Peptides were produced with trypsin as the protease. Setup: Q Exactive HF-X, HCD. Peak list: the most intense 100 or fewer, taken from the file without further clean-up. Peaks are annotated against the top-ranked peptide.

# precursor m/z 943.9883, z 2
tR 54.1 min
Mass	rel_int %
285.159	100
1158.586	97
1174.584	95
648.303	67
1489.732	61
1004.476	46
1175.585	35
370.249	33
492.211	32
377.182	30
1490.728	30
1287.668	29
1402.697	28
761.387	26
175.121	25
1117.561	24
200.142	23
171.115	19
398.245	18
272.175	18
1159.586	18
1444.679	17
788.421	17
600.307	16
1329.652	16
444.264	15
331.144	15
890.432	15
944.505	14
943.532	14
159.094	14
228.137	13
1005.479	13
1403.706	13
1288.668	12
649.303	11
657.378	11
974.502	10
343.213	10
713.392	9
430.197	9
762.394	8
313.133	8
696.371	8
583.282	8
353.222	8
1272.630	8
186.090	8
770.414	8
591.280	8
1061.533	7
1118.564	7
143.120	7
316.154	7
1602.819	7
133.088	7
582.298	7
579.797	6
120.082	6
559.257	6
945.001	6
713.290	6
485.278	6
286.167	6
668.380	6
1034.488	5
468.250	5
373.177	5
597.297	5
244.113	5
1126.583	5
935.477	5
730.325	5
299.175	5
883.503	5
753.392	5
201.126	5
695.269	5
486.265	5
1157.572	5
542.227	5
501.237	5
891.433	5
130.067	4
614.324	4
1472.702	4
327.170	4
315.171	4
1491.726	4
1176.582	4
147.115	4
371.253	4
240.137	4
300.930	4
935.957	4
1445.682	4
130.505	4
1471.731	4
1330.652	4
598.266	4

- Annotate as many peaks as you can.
  a2 = 143.12, b2 = 171.12, y1 = 175.12, AN internal = 186.09, NI-28 internal = 200.14, IS internal = 201.13, NI internal = 228.14, b3 = 285.16, ANI internal = 299.18, NIS internal = 315.17, ISD internal = 316.15, a4 = 370.25, a4 isotope = 371.25, SDLG internal = 373.18, y3 = 377.18, b4 = 398.25, NISD internal = 430.20, b5-17 = 468.25, b5 = 485.28, y4 = 492.21, b6-18 = 582.30, b6-17 = 583.28, y5 = 591.28, b6 = 600.31, y6 = 648.30, y6 isotope = 649.30, b7-17 = 696.37, b7 = 713.39, b8-17 = 753.39, y7 = 761.39, y7 isotope = 762.39, b8 = 770.41, b9 = 883.50, y8 = 890.43, y8 isotope = 891.43, p-17^2 = 935.48, y9 = 1004.48, y9 isotope = 1005.48, y10 = 1117.56, y10 isotope = 1118.56, b11 = 1126.58, y11 = 1174.58, y11 isotope = 1175.59, y11 2nd isotope = 1176.58, y12 = 1287.67, y12 isotope = 1288.67, y13 = 1402.70, y13 isotope = 1403.71, y14-18 = 1471.73, y14-17 = 1472.70, y14 = 1489.73, y14 isotope = 1490.73, y14 2nd isotope = 1491.73, y15 = 1602.82

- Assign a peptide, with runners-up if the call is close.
  VANISDLGLNEIGVDSDR (prob. 0.99)

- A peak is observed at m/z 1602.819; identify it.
  Assignment for m/z 1602.819: y15, i.e. the last 15 residues (ISDLGLNEIGVDSDR), charge 1+.